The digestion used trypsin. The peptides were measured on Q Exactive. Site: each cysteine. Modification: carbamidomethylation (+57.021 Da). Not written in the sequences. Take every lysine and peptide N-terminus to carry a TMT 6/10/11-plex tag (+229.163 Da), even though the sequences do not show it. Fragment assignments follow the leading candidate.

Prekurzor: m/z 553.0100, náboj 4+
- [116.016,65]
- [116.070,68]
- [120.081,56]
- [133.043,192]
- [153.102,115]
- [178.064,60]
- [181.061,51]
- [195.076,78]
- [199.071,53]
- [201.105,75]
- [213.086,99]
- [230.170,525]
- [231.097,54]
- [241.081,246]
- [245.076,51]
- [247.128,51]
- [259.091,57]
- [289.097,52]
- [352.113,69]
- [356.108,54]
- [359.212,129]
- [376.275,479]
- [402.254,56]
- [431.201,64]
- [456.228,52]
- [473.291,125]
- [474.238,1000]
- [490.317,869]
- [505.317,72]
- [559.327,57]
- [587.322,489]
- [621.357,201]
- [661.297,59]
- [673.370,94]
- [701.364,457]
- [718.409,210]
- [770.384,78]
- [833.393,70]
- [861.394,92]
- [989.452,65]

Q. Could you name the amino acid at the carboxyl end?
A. K, that is, lysine.

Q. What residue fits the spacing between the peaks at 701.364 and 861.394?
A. They sit 160.030 apart, and that matches cysteine (C) with carbamidomethylation (residue mass 160.031).

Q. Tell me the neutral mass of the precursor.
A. 2208.011 Da, obtained as 4 × (m/z − 1.00728).

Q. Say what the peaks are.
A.
376.275 → y1
490.317 → y2
621.357 → y3
718.409 → y4
359.212 → b1
474.238 → b2
587.322 → b3
701.364 → b4
861.394 → b5
989.452 → b6
473.291 → y2-NH3
456.228 → b2-H2O
559.327 → a3
673.370 → a4
213.086 → int DP
231.097 → int EE-CO
241.081 → int EE-H2O
245.076 → int ED
259.091 → int EE
289.097 → int CQ
133.043 → immonium C(cam)
230.170 → whole tag

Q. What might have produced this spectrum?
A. EDLNCQEEEDPMNK
Est. probability: 99%

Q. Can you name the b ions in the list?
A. b1, b2, b3, b4, b5 and b6.